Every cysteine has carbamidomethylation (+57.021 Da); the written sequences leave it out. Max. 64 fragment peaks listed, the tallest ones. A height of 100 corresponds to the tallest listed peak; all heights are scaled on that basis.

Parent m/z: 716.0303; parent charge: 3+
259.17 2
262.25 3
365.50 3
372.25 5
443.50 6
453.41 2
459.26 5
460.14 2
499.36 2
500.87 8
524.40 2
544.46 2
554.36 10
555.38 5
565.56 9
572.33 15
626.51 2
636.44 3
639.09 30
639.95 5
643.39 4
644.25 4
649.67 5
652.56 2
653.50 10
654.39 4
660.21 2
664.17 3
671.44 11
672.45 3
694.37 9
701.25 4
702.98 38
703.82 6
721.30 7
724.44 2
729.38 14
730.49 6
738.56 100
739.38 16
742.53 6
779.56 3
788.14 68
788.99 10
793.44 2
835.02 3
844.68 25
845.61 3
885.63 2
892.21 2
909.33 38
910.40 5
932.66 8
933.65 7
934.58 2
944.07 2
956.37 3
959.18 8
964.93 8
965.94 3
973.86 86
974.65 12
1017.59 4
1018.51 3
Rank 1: SIEELVAQFEDRPQIESR
Probability correct: 0.99
Mods: none; Chemical formula: C92H148N26O33; Theoretical neutral mass: 2145.0702 Da; Mass error: -0.5 ppm; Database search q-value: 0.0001; Species: Trypanosoma brucei; Measured neutral mass: 2145.069 Da
Identified fragments: y2 262.25, b4 459.26, b4 isotope 460.14, b5-H2O 554.36, b5-H2O isotope 555.38, y9++ 565.56, b5 572.33, y10++ 639.09, b6-H2O 653.50, b6-H2O isotope 654.39, b6 671.44, b6 isotope 672.45, y11++ 702.98, b7-H2O 724.44, y6 729.38, y6 isotope 730.49, y12++ 738.56, b7 742.53, y13++ 788.14, y14++ 844.68, y7 885.63, y15++ 909.33, y16++ 973.86, b9 1017.59, b9 isotope 1018.51

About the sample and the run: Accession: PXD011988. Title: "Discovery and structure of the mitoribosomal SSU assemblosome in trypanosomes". The material is from Trypanosoma brucei brucei TREU927. Reduction (TCEP), alkylation (iodoacetamide), Lys-C and trypsin digestion, Sep-Pak tC18 cleanup; LC-MS/MS on LTQ Orbitrap Elite, 120,000 resolution MS1, ion trap fragmentation. Recorded for this sample: strain: TREU927; material: affinity-purified mitoribosomal small subunit assembly intermediate. The protease here was trypsin. What were the spectra measured on? LTQ Orbitrap Elite. Expect fragment mass errors of up to 0.5 m/z.